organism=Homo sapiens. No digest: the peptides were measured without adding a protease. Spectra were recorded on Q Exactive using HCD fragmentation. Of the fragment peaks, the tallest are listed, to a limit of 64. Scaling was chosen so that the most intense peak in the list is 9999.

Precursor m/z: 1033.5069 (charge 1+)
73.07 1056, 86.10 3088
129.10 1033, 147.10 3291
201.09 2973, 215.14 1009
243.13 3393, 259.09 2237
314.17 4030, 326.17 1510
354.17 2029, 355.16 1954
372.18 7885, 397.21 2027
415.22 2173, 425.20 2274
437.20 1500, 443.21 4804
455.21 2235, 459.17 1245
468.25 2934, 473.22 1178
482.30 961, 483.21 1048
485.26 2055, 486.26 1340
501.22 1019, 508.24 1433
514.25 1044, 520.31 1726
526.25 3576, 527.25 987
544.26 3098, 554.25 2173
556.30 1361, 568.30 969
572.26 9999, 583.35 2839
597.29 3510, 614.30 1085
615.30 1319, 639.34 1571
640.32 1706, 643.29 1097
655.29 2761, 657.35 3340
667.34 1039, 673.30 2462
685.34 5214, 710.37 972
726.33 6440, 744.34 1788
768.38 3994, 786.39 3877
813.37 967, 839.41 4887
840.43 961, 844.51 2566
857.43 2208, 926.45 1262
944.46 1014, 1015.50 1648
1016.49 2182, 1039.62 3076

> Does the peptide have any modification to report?
The answer is no.

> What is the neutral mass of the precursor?
That works out to 1032.500 Da: (m/z − 1.00728) × 1.

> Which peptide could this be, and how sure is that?
#1 AEIEELTASA - 99%

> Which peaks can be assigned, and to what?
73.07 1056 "unknown", 86.10 3088 "immonium L/I"
129.10 1033 "unknown", 147.10 3291 "unknown"
201.09 2973 "b2", 215.14 1009 "unknown"
243.13 3393 "unknown", 259.09 2237 "unknown"
314.17 4030 "b3", 326.17 1510 "unknown"
354.17 2029 "EIE-18 internal", 355.16 1954 "unknown"
372.18 7885 "EIE internal", 397.21 2027 "unknown"
415.22 2173 "a4", 425.20 2274 "unknown"
437.20 1500 "unknown", 443.21 4804 "b4"
455.21 2235 "unknown", 459.17 1245 "unknown"
468.25 2934 "unknown", 473.22 1178 "EELT internal"
482.30 961 "unknown", 483.21 1048 "unknown"
485.26 2055 "IEEL internal", 486.26 1340 "unknown"
501.22 1019 "EIEE internal", 508.24 1433 "unknown"
514.25 1044 "unknown", 520.31 1726 "unknown"
526.25 3576 "unknown", 527.25 987 "unknown"
544.26 3098 "a5", 554.25 2173 "b5-18"
556.30 1361 "unknown", 568.30 969 "unknown"
572.26 9999 "b5", 583.35 2839 "unknown"
597.29 3510 "unknown", 614.30 1085 "unknown"
615.30 1319 "unknown", 639.34 1571 "unknown"
640.32 1706 "unknown", 643.29 1097 "unknown"
655.29 2761 "unknown", 657.35 3340 "a6"
667.34 1039 "unknown", 673.30 2462 "unknown"
685.34 5214 "b6", 710.37 972 "unknown"
726.33 6440 "unknown", 744.34 1788 "unknown"
768.38 3994 "b7-18", 786.39 3877 "b7"
813.37 967 "unknown", 839.41 4887 "b8-18"
840.43 961 "unknown", 844.51 2566 "unknown"
857.43 2208 "b8", 926.45 1262 "b9-18"
944.46 1014 "b9", 1015.50 1648 "parent-18"
1016.49 2182 "unknown", 1039.62 3076 "unknown"

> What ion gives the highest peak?
The signal at m/z 572.26 is annotated b5: the first 5 residues (AEIEE), charge 1+.

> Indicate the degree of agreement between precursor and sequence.
The error is +2.0 ppm, given a calculated m/z of 1033.5048.